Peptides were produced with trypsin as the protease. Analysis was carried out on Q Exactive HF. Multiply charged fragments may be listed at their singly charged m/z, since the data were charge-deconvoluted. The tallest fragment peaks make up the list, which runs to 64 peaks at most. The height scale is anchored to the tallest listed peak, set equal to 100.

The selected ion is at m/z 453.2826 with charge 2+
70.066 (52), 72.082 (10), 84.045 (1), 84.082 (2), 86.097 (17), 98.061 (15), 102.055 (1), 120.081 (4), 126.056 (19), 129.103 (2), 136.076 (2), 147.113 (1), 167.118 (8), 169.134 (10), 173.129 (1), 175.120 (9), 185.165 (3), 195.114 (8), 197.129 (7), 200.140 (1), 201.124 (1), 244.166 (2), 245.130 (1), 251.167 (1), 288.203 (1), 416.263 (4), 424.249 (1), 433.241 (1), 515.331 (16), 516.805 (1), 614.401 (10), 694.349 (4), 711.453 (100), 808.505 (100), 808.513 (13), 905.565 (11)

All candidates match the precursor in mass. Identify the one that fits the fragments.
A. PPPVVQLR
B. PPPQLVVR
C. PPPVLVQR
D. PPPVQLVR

A

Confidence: 99%
Assignments:
175.120: y1
288.203: y2
416.263: y3
515.331: y4
614.401: y5
711.453: y6
808.505: y7
195.114: b2
167.118: a2
905.565: precursor
169.134: internal PV-CO
197.129: internal PV
70.066: imm P
72.082: imm V
84.045: imm Q-NH3
86.097: imm L/I